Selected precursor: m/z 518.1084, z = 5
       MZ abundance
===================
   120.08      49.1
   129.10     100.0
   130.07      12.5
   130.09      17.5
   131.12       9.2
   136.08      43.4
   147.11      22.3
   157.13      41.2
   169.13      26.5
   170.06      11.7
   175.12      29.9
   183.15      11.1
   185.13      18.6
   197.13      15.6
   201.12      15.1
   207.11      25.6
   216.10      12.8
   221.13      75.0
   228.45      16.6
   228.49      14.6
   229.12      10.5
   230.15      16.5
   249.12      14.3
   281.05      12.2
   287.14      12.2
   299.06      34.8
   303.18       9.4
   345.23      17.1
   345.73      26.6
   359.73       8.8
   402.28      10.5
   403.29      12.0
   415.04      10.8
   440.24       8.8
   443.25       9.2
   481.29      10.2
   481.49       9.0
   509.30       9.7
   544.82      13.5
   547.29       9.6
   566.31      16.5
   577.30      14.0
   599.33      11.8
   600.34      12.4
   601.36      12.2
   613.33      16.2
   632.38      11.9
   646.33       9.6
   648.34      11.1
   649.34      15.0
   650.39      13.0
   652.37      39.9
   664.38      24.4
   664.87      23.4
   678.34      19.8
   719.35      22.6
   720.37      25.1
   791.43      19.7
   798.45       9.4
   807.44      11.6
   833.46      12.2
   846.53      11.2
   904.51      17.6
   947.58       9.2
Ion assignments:
y1 147.11
y10(2+) 566.31
y12(2+) 664.38
y12(3+) 443.25
y22(5+) 481.29
b2 185.13
y1-H2O 129.10
y1-NH3 130.09
y2-H2O 230.15
y12-CH4SO(2+) 632.38
a2 157.13
y22(5+) M+1 481.49
Best candidate: AIPVTRPVPVTKPVTVSRPM(ox)PVTK (60%)
Observed mass: 2585.506 Da
Likely interfering peptide: TFSQALLLTHHQR, 3+, precursor 517.95. Ions: y1 175.12, b2 249.12, y3 440.24, b6 648.34, y5 678.34, y6 791.43, y7 904.51

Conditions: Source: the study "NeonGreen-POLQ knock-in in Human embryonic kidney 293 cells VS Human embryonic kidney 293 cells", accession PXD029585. Origin (species): Homo sapiens. The sample: strain: HEK-293T; material: nuclear extract; extract: mNeonGreen-Trap immunoprecipitation. Proteolysis: trypsin. Acquisition: HCD on Orbitrap Exploris 480.